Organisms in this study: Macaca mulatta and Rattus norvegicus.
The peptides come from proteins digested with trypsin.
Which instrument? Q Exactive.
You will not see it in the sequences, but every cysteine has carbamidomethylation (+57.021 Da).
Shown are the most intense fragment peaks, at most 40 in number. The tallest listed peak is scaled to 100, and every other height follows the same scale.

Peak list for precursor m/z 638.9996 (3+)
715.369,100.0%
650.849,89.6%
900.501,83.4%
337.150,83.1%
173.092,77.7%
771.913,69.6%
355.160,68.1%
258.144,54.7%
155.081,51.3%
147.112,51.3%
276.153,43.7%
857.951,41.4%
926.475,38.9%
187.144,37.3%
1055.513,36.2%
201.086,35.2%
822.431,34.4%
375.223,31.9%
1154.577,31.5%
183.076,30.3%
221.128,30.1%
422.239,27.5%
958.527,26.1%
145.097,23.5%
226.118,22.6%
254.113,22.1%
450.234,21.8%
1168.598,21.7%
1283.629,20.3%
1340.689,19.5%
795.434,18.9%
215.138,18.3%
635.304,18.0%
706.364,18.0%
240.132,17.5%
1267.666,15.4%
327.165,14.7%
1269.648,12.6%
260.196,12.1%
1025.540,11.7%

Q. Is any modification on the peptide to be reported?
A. No reportable modification.

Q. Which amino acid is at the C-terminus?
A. Lysine (K)

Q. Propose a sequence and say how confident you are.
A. EAATLEGERPLLMEVEK
Estimated probability: 99%

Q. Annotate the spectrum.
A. y1 at 147.112 | a2 at 173.092 | b2-H2O at 183.076 | int. TL-CO at 187.144 | b2 at 201.086 | int. TL at 215.138 | b3-H2O at 254.113 | y2-H2O at 258.144 | y2 at 276.153 | b4-H2O at 355.160 | y3 at 375.223 | y7-H2O²⁺ at 422.239 | y5 at 635.304 | y11²⁺ at 650.849 | b13²⁺ at 706.364 | y12²⁺ at 715.369 | y13²⁺ at 771.913 | y14²⁺ at 822.431 | y15²⁺ at 857.951 | y8 at 958.527

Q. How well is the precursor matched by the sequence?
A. The m/z should be 638.9996 in theory, so the error is +0.1 ppm.